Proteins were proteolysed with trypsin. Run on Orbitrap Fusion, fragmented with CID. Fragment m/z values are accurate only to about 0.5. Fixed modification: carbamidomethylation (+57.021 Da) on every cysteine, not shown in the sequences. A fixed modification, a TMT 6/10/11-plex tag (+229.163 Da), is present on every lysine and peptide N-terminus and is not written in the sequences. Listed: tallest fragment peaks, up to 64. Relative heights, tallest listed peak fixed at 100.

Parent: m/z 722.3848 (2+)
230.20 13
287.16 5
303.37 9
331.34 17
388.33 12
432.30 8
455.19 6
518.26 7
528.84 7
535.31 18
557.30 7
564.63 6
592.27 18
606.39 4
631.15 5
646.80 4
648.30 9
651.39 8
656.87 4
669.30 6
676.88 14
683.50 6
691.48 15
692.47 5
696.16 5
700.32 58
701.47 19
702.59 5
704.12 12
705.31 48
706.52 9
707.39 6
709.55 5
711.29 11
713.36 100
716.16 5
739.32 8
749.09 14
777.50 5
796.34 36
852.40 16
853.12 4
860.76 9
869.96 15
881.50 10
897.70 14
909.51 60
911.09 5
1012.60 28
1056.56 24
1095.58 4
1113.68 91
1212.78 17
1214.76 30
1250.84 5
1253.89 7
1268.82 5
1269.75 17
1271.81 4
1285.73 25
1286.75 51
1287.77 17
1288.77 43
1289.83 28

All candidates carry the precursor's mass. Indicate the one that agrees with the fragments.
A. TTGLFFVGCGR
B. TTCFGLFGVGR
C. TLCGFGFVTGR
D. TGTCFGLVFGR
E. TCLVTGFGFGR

It's B: TTCFGLFGVGR.

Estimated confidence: 0.99
Labelled peaks: 303.37 is a1; 331.34 is y3 or b1; 388.33 is y4; 432.30 is b2; 518.26 is y5-NH3; 535.31 is y5; 557.30 is y10^2; 592.27 is b3; 648.30 is y6; 705.31 is y7; 711.29 is a4; 713.36 is parent-H2O^2; 739.32 is b4; 796.34 is b5; 852.40 is y8; 881.50 is a6; 909.51 is b6; 1012.60 is y9; 1056.56 is b7; 1113.68 is y10; 1212.78 is b9; 1269.75 is b10